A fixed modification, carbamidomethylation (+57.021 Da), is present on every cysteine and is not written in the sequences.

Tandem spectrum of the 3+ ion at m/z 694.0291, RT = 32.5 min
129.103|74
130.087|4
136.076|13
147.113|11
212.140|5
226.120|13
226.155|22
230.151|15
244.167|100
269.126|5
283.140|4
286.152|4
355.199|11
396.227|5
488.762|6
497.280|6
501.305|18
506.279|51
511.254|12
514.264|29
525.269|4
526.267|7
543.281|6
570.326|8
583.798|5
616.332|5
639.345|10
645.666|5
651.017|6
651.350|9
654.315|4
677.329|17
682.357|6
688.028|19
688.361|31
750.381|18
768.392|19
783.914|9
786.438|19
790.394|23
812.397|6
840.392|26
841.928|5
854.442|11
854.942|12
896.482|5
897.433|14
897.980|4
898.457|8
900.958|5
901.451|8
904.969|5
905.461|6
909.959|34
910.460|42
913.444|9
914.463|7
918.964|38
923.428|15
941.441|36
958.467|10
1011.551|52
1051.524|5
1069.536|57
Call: ERLDYYTKPQGLDKEPK
Confidence in the match: confident, 99%
Calculated mass: 2079.0637 Da | Precursor error: +0.9 ppm | Backbone bonds with an ion: 14 of 16 | Protein: Ankyrin repeat and MYND domain-containing protein 2 (ANKMY2, Q8IV38) | Residues: 139-155 | Observed mass: 2079.065 Da | Order not fixed by the main ion series: L3-D4, G11-L12
Ions assigned: 129.103 = y1-H2O+; 130.087 = y1-NH3+; 136.076 = Imm-Y; 147.113 = y1+; 212.140 = int(TK-H2O); 226.120 = int(PQ); 226.155 = y2-H2O+; 230.151 = int(TK); 244.167 = y2+; 269.126 = b2-NH3+; 283.140 = int(PQG); 286.152 = b2+; 355.199 = y3-H2O+; 396.227 = int(PQGL); 501.305 = y4+; 506.279 = y9++; 511.254 = int(PQGLD); 514.264 = b4+; 526.267 = b8-H2O++; 570.326 = y10++; 583.798 = b9++; 616.332 = y5+; 639.345 = int(PQGLDK); 651.017 = y16+++; 651.350 = y16+++ iso1; 677.329 = b5+; 688.028 = precursor-H2O+++; 688.361 = precursor-NH3+++; 783.914 = y13++; 786.438 = y7+; 790.394 = b13++; 812.397 = a6+; 840.392 = b6+; 854.442 = b14++; 854.942 = b14++ iso1; 896.482 = y8-H2O+; 909.959 = b15-H2O++; 910.460 = b15-H2O++ iso1; 913.444 = a7+; 918.964 = b15++; 923.428 = b7-H2O+; 941.441 = b7+; 1011.551 = y9+; 1051.524 = b8-H2O+; 1069.536 = b8+

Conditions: Sample: Homo sapiens. Digestion was done with trypsin. Dissociation method: HCD.